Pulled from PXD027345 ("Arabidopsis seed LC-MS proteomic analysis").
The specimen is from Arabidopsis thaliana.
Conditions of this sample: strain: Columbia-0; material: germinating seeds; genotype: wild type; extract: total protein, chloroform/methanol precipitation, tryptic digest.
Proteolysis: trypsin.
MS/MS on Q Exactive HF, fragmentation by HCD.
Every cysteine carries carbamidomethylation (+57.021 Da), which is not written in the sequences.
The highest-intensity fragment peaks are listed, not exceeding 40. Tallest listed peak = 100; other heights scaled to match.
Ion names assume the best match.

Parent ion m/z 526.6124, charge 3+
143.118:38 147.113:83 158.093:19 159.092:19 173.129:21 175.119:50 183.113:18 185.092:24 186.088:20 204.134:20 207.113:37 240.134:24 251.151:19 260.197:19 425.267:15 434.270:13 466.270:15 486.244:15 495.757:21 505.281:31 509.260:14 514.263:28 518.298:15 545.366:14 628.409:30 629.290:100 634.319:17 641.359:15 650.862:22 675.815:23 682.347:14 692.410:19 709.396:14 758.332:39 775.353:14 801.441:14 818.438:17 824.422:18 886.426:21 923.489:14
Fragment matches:
y1 147.113
y2 260.197
y8-18^2+ 466.270
parent-64^3+ 505.281
b4 514.263
y5 545.366
b5 629.290
b6 758.332
b7 886.426
Interpretation: REIDDEKM[Oxidation]ALTLK
Confidence: high
Other candidates: none in contention
Modifications: oxidation on M8 | Bonds covered: 7 of 12 | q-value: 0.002 | Precursor neutral mass: 1576.815 Da | Residues whose order the peaks leave open: R1-D4, A9-T11